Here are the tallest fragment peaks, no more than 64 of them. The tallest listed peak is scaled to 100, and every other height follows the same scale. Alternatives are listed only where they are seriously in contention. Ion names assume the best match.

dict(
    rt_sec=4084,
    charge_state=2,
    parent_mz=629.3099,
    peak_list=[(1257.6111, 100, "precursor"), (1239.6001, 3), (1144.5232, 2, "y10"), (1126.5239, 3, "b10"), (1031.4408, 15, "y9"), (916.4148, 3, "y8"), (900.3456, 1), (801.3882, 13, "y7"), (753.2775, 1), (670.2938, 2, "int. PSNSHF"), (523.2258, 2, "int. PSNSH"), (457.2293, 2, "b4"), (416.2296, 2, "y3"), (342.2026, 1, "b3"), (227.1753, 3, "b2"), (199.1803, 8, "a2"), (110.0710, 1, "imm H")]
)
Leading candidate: LLDDPSNSHFI
Confidence: 99%
Modified residues: none
Chemical formula: C56H84N14O19
Calculated monoisotopic mass: 1256.6037 Da
Error: +1.2 ppm
Explained intensity: 97%
Cleavages seen: 6 of 10
Order taken from the database: P5-S8, H9-F10

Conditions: The sample analysed here came from Homo sapiens. Conditions of this sample: run type: fraction series; strain: SK-N-MC expressing HLA-A*02:01; material: cells; health: Ewing sarcoma; treatment: untreated; extract: HLA class I peptides (bb7.2 immunoprecipitation); fraction: 2. Enzyme: none (no digestion step). Spectra from Orbitrap Fusion.